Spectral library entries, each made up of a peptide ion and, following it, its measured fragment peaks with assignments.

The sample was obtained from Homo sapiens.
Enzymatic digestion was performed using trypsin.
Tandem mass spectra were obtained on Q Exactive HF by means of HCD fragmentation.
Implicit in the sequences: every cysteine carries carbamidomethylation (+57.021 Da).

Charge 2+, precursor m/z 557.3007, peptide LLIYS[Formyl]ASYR
120.081 4
126.353 1
129.102 2
130.065 1
136.075 14 imm Y
145.009 1
158.092 3 y1-NH3
159.091 3
175.118 14 y1
178.060 1
183.113 2
193.577 2
195.088 3
199.159 3
199.180 100 a2
199.202 2
206.093 1
221.130 1
223.106 1 SY-CO internal
224.419 2
227.175 70 b2
249.160 13 IY-CO internal
251.104 2 SY internal
256.089 1
263.424 1
274.103 2 S[Formyl]AS internal
277.154 4 IY internal
279.097 2 YS[Formyl] internal
295.239 1
302.811 1
321.154 5 y2-NH3
329.193 2
338.182 2 y2
339.166 2
340.258 3 b3
343.235 2
350.135 2 YS[Formyl]A internal
392.183 3 IYS[Formyl] internal
393.181 2
408.188 4 y3-NH3
419.156 2
425.213 4 y3
437.164 1 YS[Formyl]AS internal
479.223 3 y4-NH3
496.251 50 y4
496.335 2
594.249 3 y5-NH3
611.277 37 y5
629.371 6
742.454 3
757.325 3
774.339 92 y6
774.574 2
843.497 2
869.410 2 y7-H2O
887.423 86 y7
958.516 2
1000.510 11 y8
1015.545 4
P(correct): 90%

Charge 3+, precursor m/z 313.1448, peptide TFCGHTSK
120.071 4
120.081 100 imm F
129.066 4
129.102 21 y1-H2O
130.087 14 y1-NH3
131.081 4
133.044 8 imm C(cam)
136.076 6
147.113 15 y1
149.023 11
158.096 7
165.103 23
167.093 4 GH-CO internal
175.119 13
176.107 6
177.103 5
186.092 6
191.118 7
195.088 13 GH internal
203.118 10
216.135 5 y2-H2O
221.105 3 HT-H2O internal
221.128 45 a2
225.044 5
234.100 4
234.145 15 y2
236.630 6 y4^2
239.115 7 HT internal
246.155 3
257.248 11
265.139 4 y5^2
267.211 3
278.125 3 GHT-H2O internal
285.278 3
291.174 16
296.134 7 GHT internal
303.176 5
308.106 4 FC internal
317.183 3 y3-H2O
326.146 4 HTS internal
327.637 5
335.193 15 y3
336.150 5 y6-H2O^2
336.643 11 y6-NH3^2
338.093 4
345.158 9 y6^2
355.118 9 CGH internal
360.208 3
409.219 5
439.142 4
454.243 6 y4-H2O
456.166 7 CGHT internal
460.252 5
461.257 10
466.242 4
472.252 7 y4
508.163 3
511.258 3 y5-H2O
524.253 5
525.258 9
529.274 19 y5
543.200 3
671.296 7 y6-H2O
689.304 21 y6
P(correct): 99%